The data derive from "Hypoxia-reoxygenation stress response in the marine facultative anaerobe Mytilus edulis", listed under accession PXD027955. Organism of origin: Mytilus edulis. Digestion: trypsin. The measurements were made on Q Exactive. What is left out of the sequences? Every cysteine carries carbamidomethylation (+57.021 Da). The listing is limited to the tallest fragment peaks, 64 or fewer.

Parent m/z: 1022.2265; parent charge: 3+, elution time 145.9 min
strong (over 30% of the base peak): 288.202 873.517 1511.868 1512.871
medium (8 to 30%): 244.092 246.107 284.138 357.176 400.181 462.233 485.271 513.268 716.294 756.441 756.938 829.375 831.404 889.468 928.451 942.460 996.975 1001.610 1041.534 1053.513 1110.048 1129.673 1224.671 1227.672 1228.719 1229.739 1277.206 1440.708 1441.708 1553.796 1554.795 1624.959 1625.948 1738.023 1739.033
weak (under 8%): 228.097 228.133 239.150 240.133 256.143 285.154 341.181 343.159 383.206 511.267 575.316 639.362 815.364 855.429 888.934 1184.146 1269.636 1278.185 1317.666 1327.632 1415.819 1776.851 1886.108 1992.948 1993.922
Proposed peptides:
#1 GVQDIVSGEGTHFLIPWVQKPIIFDIR (confidence 0.90)
Modifications: none; Calculated mass: 3063.6546 Da; Precursor mass error: +1.0 ppm; Intensity explained: 68%; Bonds covered: 12 of 26; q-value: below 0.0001; Protein: Prohibitin (MEDL_50108, A0A8S3U687); Location: 42-68; Residues whose order the peaks leave open: G1-Q3, V6-G10, T11-F13, P16-W17, P21-D25, I26-R27
Peak annotations:
| m/z | ion |
|---|---|
| 228.133 | VQ internal |
| 244.092 | QD internal |
| 256.143 | PW-CO internal |
| 284.138 | PW internal |
| 285.154 | b3 |
| 288.202 | y2 |
| 343.159 | VQD internal |
| 357.176 | QDI internal |
| 383.206 | PWV internal |
| 400.181 | b4 |
| 485.271 | a5 |
| 511.267 | PWVQ internal |
| 513.268 | b5 |
| 639.362 | PWVQK internal |
| 756.441 | y12++ |
| 756.938 | y12++ isotope |
| 873.517 | y7 |
| 942.460 | b10 |
| 1001.610 | y8 |
| 1129.673 | y9 |
| 1228.719 | y10 |
| 1327.632 | b13 |
| 1440.708 | b14 |
| 1441.708 | b14 isotope |
| 1511.868 | y12 |
| 1512.871 | y12 isotope |
| 1553.796 | b15 |
| 1554.795 | b15 isotope |
| 1624.959 | y13 |
| 1738.023 | y14 |
| 1739.033 | y14 isotope |